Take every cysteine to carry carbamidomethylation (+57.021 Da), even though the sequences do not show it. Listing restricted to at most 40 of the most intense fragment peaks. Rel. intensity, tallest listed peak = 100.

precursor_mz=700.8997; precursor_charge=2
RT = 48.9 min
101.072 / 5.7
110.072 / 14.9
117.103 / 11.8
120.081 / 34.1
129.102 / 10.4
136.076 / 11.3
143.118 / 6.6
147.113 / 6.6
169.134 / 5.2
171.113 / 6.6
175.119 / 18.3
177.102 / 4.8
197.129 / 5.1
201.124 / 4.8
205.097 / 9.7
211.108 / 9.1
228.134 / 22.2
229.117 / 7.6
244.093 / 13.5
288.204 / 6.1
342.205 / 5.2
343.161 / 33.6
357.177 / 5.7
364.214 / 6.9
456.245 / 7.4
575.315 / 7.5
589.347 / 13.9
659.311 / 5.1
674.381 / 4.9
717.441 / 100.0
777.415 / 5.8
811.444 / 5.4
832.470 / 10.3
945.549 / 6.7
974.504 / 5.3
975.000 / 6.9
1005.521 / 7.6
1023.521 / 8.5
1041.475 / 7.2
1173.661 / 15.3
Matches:
1. VQDLLDPGIFRK (confidence 99%)
Mods: none | Chemical formula: C64H105N17O18 | Monoisotopic mass: 1399.7823 Da | Precursor error: +1.8 ppm | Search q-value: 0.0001 | Protein match: Adenylosuccinate synthetase (purA, Q0RBA3) | Position in protein: 147-158 | Protein's organism: Frankia alni
Marked peaks:
m/z 147.113: y1+
m/z 717.441: y6+
m/z 832.470: y7+
m/z 945.549: y8+
m/z 1173.661: y10+
m/z 228.134: b2+
m/z 343.161: b3+
m/z 456.245: b4+
m/z 129.102: y1-H2O+
m/z 211.108: b2-NH3+
m/z 143.118: internal GI-CO
m/z 171.113: internal GI
m/z 201.124: internal DL-CO
m/z 229.117: internal DL
m/z 244.093: internal QD
m/z 342.205: internal DLL
m/z 357.177: internal QDL
m/z 101.072: imm Q
m/z 120.081: imm F

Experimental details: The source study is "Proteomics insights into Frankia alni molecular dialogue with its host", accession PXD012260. Sample source (organism): Frankia alni ACN14a. Conditions of this sample: strain: ACN14a. Digest: trypsin. Measured on Q Exactive.